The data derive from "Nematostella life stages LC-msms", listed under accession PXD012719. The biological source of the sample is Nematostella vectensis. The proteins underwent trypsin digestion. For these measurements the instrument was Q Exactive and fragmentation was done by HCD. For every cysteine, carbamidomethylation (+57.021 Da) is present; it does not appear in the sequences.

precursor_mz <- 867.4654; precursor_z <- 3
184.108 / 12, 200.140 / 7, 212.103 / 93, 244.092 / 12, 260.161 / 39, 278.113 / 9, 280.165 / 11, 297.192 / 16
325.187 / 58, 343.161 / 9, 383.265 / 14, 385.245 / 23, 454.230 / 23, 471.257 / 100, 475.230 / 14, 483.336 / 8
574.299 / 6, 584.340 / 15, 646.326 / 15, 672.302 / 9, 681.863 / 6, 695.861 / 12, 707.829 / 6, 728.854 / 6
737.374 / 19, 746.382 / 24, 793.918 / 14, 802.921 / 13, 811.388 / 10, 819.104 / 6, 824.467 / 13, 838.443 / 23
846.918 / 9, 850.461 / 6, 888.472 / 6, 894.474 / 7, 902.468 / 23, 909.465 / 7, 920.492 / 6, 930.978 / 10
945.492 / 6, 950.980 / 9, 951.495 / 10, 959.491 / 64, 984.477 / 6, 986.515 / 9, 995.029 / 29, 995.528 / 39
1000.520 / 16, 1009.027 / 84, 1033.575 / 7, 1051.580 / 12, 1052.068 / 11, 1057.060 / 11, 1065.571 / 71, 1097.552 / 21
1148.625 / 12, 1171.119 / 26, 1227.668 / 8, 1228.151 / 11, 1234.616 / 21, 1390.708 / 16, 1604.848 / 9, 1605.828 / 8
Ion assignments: 260.161 = y2 +IQ, 471.257 = y4 +PN, 584.340 = y5 +L, 984.477 = b8, 1097.552 = b9 +L, 1234.616 = b10 +H, 646.326 = b11 2+ +G, 1390.708 = b12 +V, 695.861 = b12 2+, 746.382 = b13 2+ +T, 1604.848 = b14 +I, 802.921 = b14 2+, 838.443 = b15 2+ +A, 902.468 = b16 2+ +Q, 930.978 = b17 2+ +G, 959.491 = b18 2+ +G, 1009.027 = b19 2+ +V, 1065.571 = b20 2+ +L, 1171.119 = b22 2+ +PN, 1227.668 = b23 2+ +I, 454.230 = y4-NH3, 737.374 = b13-H2O 2+, 793.918 = b14-H2O 2+, 950.980 = b18-NH3 2+, 1000.520 = b19-NH3 2+, 1057.060 = b20-NH3 2+, 184.108 = PN-CO internal, 212.103 = PN internal, 325.187 = LPN internal, 385.245 = VTIA internal
Suggested sequence: NDEELNRLLHGVTIAQGGVLPNIQ (98%)
Error: +1.0 ppm; Bonds covered: 15 of 23; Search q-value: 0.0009